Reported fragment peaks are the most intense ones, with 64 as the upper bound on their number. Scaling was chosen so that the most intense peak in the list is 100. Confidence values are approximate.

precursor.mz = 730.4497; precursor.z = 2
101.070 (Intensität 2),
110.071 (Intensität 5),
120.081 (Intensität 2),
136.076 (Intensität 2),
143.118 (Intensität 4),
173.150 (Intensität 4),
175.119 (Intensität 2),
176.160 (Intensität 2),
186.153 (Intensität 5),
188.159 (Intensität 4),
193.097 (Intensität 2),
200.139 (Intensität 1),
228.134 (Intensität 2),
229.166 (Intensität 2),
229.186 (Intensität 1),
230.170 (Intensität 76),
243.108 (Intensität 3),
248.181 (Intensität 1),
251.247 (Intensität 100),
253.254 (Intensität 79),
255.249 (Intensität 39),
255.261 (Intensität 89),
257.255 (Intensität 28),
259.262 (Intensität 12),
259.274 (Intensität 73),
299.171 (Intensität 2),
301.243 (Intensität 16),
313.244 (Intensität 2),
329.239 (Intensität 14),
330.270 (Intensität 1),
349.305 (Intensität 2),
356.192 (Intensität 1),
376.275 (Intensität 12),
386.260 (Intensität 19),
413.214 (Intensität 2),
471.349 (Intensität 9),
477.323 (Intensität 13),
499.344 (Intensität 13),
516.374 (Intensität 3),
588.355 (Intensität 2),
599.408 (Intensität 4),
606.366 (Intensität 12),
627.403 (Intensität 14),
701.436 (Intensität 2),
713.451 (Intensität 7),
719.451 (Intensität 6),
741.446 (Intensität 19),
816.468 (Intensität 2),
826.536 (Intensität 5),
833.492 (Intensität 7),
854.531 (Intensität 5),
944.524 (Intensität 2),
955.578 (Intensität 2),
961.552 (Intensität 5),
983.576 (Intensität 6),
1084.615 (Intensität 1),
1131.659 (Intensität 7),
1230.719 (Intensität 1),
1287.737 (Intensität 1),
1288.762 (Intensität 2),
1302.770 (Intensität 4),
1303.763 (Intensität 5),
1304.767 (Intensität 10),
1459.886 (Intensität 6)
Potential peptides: {"[TMT6plex]-VGLQNIETK[TMT6plex]": 0.99}
Calculated mass: 1458.8812 Da; Precursor mass error: +2.5 ppm; Share of listed intensity explained: 37%; Cleavages seen: 8 of 8; Measured neutral mass: 1458.885 Da
Fragment annotation:
* 376.275 = y1 +K[TMT6plex]
* 477.323 = y2 +T
* 606.366 = y3 +E
* 719.451 = y4 +I
* 833.492 = y5 +N
* 961.552 = y6 +Q
* 1131.659 = y8 +GL
* 329.239 = b1 +[TMT6plex]-V
* 386.260 = b2 +G
* 499.344 = b3 +L
* 627.403 = b4 +Q
* 741.446 = b5 +N
* 854.531 = b6 +I
* 983.576 = b7 +E
* 1084.615 = b8 +T
* 588.355 = y3-H2O
* 701.436 = y4-H2O
* 816.468 = y5-NH3
* 944.524 = y6-NH3
* 301.243 = a1
* 471.349 = a3
* 599.408 = a4
* 713.451 = a5
* 826.536 = a6
* 955.578 = a7
* 1459.886 = parent
* 299.171 = internal-GLQ
* 356.192 = internal-LQN
* 413.214 = internal-GLQN
* 101.070 = immonium Q
* 230.170 = intact tag

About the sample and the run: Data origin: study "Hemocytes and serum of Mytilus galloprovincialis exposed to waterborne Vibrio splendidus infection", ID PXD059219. The biological source of the sample is Mytilus galloprovincialis. Sample details: run type: fraction series; material: hemocytes; tmt mix: 5 control and 5 Vibrio splendidus infected pools; fraction: high pH fraction 5. The peptides come from proteins digested with trypsin. MS instrument: LTQ Orbitrap Elite.